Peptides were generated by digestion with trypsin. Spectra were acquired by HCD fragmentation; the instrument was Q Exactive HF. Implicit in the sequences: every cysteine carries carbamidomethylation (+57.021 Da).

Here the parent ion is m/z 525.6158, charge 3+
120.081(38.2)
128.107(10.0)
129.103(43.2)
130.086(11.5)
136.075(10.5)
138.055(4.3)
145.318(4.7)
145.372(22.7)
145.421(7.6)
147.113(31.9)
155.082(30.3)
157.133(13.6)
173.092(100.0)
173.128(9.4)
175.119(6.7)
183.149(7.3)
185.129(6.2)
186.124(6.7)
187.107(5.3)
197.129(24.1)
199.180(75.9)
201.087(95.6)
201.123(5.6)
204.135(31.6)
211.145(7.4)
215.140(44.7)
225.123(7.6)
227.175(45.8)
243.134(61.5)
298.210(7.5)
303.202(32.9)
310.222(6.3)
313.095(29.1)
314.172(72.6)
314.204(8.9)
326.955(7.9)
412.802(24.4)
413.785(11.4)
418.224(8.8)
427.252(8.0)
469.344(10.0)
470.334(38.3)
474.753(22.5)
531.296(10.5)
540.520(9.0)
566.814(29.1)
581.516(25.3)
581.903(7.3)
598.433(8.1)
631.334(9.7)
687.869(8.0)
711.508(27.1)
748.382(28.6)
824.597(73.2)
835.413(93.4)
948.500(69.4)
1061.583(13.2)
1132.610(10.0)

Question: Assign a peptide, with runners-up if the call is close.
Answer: AELEALLSSKDDVGK [99%]

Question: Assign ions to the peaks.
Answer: 147.11 (y1), 204.14 (y2), 303.20 (y3), 748.38 (y7), 835.41 (y8), 948.50 (y9), 474.75 (y9²⁺), 1061.58 (y10), 531.30 (y10²⁺), 1132.61 (y11), 566.81 (y11²⁺), 631.33 (y12²⁺), 201.09 (b2), 314.17 (b3), 129.10 (y1-H2O), 130.09 (y1-NH3), 186.12 (y2-H2O), 187.11 (y2-NH3), 173.09 (a2), 157.13 (int AL-CO), 173.13 (int LS-CO), 185.13 (int AL), 199.18 (int LL-CO), 201.12 (int LS), 215.14 (int EL-CO), 225.12 (int EL-H2O), 227.18 (int LL), 243.13 (int EL), 298.21 (int ALL), 427.25 (int LEAL)

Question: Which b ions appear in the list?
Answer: b2 and b3.

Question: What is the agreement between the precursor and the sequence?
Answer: The m/z calculates to 525.6139, so the error is +3.6 ppm.

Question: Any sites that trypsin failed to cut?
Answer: Missed sites: 1, after K10.

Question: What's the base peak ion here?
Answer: That peak, m/z 173.092, is a2: the first 2 residues (AE), charge 1+, minus CO.